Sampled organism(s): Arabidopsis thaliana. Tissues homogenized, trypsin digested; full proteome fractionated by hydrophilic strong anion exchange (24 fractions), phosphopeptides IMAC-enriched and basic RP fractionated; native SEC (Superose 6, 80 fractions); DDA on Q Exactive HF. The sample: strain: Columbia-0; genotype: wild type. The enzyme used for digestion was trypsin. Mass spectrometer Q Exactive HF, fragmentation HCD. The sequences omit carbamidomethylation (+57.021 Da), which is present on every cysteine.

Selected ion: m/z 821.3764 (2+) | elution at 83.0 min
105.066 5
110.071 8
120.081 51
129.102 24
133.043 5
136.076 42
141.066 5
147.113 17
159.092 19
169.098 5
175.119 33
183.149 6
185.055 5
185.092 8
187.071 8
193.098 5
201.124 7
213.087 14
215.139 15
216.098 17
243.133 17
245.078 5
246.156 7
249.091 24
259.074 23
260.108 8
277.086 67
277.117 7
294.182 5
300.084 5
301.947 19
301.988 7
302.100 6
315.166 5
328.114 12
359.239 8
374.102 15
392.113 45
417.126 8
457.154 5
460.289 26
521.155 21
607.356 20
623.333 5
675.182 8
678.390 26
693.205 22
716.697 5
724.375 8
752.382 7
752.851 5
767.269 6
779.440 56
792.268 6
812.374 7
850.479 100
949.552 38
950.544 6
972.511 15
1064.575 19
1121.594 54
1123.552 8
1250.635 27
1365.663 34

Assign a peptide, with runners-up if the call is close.
M(+15.99)EDEGDVATAFTLAR
Confidence in the match: very strong

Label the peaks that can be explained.
120.081 → immonium F
175.119 → y1
187.071 → EG internal
213.087 → b2-CH4SO
215.139 → TL internal
245.078 → ED internal
246.156 → y2
249.091 → a2
259.074 → b2-H2O
277.086 → b2
302.100 → DEG internal
328.114 → b3-CH4SO
359.239 → y3
374.102 → b3-H2O
392.113 → b3
417.126 → DEGD internal
457.154 → b4-CH4SO
460.289 → y4
521.155 → b4
607.356 → y5
678.390 → y6
693.205 → b6
779.440 → y7
792.268 → b7
812.374 → parent-H2O++
850.479 → y8
949.552 → y9
1064.575 → y10
1121.594 → y11
1250.635 → y12
1365.663 → y13

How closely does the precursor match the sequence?
The error is +1.9 ppm, given a calculated m/z of 821.3749.